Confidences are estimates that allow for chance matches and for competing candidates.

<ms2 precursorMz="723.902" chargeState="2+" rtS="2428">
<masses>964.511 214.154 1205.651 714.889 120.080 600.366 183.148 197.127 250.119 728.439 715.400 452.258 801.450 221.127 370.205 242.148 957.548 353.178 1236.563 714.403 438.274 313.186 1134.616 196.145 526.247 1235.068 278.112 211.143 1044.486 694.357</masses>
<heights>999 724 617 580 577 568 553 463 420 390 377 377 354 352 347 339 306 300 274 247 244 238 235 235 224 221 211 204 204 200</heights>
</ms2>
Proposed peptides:
- QLAGIYSNPVGLSK, secure, 99%
Modified residues: none
Formula: C65H107N17O20
Cleavages seen: 7 of 13
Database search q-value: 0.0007
Organism: Caenorhabditis elegans
Precursor neutral mass: 1445.789 Da
Fragment matches:
197.127: internal PV
214.154: a2
242.148: b2
313.186: b3
353.178: b4-NH3
370.205: b4
600.366: y6
714.403: y7
714.889: p-H2O^2
715.400: p-NH3^2
801.450: y8
964.511: y9
1134.616: y11
1205.651: y12

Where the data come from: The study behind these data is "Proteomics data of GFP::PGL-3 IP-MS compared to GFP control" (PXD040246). Sample: Caenorhabditis elegans. Conditions of this sample: material: embryos; treatment: heat stress (26 °C); extract: GFP-Trap immunoprecipitation. The protease here was trypsin. The instrument was Orbitrap Exploris 480, and the fragmentation method was HCD.